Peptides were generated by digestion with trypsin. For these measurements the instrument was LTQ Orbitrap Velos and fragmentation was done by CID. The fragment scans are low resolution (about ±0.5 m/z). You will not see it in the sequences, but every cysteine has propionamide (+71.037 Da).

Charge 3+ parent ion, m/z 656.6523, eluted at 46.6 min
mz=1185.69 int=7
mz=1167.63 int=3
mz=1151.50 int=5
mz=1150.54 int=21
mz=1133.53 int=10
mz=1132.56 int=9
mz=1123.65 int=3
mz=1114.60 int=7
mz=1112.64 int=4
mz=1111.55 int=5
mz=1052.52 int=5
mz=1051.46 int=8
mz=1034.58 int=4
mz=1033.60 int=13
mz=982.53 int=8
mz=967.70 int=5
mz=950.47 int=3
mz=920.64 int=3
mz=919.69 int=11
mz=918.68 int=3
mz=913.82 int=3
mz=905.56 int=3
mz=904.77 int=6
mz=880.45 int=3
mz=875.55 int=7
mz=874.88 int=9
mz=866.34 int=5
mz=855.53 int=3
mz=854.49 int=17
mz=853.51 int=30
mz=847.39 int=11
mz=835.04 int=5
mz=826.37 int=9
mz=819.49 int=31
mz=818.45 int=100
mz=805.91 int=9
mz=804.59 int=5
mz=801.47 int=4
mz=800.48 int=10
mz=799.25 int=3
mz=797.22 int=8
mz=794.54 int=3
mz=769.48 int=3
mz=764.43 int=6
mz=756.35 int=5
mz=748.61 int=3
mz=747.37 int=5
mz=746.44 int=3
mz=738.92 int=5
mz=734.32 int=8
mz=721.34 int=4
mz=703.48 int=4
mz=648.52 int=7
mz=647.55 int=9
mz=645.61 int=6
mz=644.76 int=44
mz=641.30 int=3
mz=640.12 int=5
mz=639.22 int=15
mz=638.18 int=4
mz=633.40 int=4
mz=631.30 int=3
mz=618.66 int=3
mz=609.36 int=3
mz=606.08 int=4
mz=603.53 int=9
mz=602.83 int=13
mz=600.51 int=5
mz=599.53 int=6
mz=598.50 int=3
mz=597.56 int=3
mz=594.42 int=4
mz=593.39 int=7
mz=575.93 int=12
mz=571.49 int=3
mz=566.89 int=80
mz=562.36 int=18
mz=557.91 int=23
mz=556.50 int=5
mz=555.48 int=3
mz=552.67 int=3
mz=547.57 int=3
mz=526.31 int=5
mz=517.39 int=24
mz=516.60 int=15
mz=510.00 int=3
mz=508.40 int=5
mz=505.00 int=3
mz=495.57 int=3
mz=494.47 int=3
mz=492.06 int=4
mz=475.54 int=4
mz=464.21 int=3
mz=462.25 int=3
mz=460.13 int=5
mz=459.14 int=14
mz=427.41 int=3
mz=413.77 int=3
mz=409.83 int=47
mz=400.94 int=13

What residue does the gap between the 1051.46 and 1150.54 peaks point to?
The step is 99.08; valine (V) has residue mass 99.07 and matches it.

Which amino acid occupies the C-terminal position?
R, that is, arginine.

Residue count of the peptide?
The peptide has 18 residues.

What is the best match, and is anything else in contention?
AANTGSYVWTVPQTTTDR
Match confidence: near certain, 99%

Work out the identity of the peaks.
y(5) = 593.39; y(6) +Q = 721.34; y(7) +P = 818.45; y(7)^2 = 409.83; y(8)^2 +V = 459.14; y(10)^2 +WT = 602.83; y(12)^2 +YV = 734.32; y(14)^2 +GS = 805.91; b(8) = 764.43; b(9) +W = 950.47; b(10) +T = 1051.46; b(11) +V = 1150.54; b(11)^2 = 575.93; y(7)-18 = 800.48; y(15)-18^2 = 847.39; b(10)-18^2 = 517.39; b(11)-18 = 1132.56; b(11)-18^2 = 566.89; y(7) 13C = 819.49; b(10) 13C = 1052.52; b(11) 13C = 1151.50